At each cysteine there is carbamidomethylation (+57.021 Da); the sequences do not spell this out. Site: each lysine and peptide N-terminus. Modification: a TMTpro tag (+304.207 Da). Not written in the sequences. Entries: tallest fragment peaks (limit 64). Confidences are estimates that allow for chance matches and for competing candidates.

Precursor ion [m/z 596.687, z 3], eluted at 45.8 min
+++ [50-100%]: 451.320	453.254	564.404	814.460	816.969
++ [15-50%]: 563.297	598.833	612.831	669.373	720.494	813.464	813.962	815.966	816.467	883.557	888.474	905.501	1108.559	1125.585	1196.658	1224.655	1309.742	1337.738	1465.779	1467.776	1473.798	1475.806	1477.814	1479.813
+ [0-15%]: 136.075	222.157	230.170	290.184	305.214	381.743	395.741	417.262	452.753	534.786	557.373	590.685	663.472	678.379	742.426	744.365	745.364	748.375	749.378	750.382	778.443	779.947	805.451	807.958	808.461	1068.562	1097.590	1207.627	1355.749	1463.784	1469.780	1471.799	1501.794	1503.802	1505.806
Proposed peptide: RLSEDYGVLK 99%
Elemental formula: C68[13C]14H136N16[15N]4O23; Calculated mass: 1787.0438 Da; Share of listed intensity explained: 54%; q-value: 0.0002; Residues whose order the peaks leave open: R1-E4
Peaks accounted for: [(136.075, "imm(Y)"), (305.214, "cleaved tag"), (395.741, "b4++"), (451.320, "y1"), (453.254, "b5++"), (534.786, "b6++"), (557.373, "b2-NH3"), (563.297, "b7++"), (564.404, "y2"), (590.685, "precursor-H2O+++"), (598.833, "y8-H2O++"), (612.831, "b8++"), (663.472, "y3"), (669.373, "b9++"), (720.494, "y4"), (883.557, "y5"), (888.474, "b5-NH3"), (905.501, "b5"), (1068.562, "b6"), (1097.590, "a7"), (1108.559, "b7-NH3"), (1125.585, "b7"), (1196.658, "y8-H2O"), (1207.627, "b8-NH3"), (1224.655, "b8"), (1309.742, "y9-H2O"), (1337.738, "b9")]

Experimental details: Organism: Homo sapiens. Sample conditions: strain: SK-N-BE(2)C; material: cells; medium: DMEM with 10% fetal bovine serum; mixed conditions: Regorafenib vs DMSO vehicle, DHODH shRNA knockdown vs LacZ control; fraction: fraction 7. Proteins were cut into peptides with trypsin. The peptide ions were fragmented by HCD; the mass spectrometer was Orbitrap Fusion Lumos.